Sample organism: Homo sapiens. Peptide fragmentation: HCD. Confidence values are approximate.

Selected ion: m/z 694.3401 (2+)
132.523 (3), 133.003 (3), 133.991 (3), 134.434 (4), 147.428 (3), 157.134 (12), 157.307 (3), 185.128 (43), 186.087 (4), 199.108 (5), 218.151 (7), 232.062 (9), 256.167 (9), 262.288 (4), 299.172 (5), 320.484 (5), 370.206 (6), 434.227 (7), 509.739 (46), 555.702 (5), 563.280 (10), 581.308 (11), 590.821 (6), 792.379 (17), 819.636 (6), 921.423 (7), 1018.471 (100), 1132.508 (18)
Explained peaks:
218.151,y2 +AK
434.227,y4 +SE
792.379,y7 +TQE
921.423,y8 +E
1018.471,y9 +P
509.739,y9²⁺
1132.508,y10 +N
185.128,b2 +LA
256.167,b3 +A
370.206,b4 +N
157.134,a2
186.087,internal AN
Interpretation: LAANPETQESEAK (very high, 99%)
Chemical formula: C57H94N16O24; Theoretical neutral mass: 1386.6627 Da; Precursor error: +2.1 ppm; Intensity explained: 77%; Protein match: Kelch-like protein 33 (KLHL33, A6NCF5); Location: 144-156; Taxon: Homo sapiens; Observed mass: 1386.666 Da; Stretches of unproven order: L1-A2, T7-E9, S10-E11, A12-K13